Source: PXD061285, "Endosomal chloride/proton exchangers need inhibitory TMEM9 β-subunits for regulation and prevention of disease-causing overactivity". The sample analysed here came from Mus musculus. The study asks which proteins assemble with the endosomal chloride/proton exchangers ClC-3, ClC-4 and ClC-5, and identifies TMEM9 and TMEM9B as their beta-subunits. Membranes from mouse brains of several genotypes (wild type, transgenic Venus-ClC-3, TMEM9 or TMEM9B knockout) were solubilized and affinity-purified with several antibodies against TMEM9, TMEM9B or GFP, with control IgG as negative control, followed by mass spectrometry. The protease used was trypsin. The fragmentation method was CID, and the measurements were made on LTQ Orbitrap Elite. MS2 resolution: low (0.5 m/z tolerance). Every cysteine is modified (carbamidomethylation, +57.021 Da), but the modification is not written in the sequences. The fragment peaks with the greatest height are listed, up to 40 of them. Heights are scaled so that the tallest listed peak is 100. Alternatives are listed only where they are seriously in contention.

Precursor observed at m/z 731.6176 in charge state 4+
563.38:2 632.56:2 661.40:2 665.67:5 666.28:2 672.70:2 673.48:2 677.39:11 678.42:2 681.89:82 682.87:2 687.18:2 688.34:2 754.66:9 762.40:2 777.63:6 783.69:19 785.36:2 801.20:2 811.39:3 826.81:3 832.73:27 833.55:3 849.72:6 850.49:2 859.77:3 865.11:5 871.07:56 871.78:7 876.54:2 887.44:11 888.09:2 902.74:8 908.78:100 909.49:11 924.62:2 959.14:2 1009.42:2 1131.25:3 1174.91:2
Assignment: SILDM(ox)SPFTVTDHTPM(ox)EIVVDIFRK (prob. 98%)
Mods: oxidation on M5 and oxidation on M16 | Mass error: -3.2 ppm | Matched intensity: 74% | Backbone bonds with an ion: 8 of 24 | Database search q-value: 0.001 | Protein's organism: Mus musculus
Fragment matches: 563.38 = y4; 661.40 = y5-NH3; 681.89 = y11^2; 754.66 = y19^3; 783.69 = y20^3; 801.20 = y13^2; 832.73 = y21^3; 871.07 = y22^3; 876.54 = y7; 908.78 = y23^3 or y15^2; 1131.25 = y19^2; 1174.91 = y20^2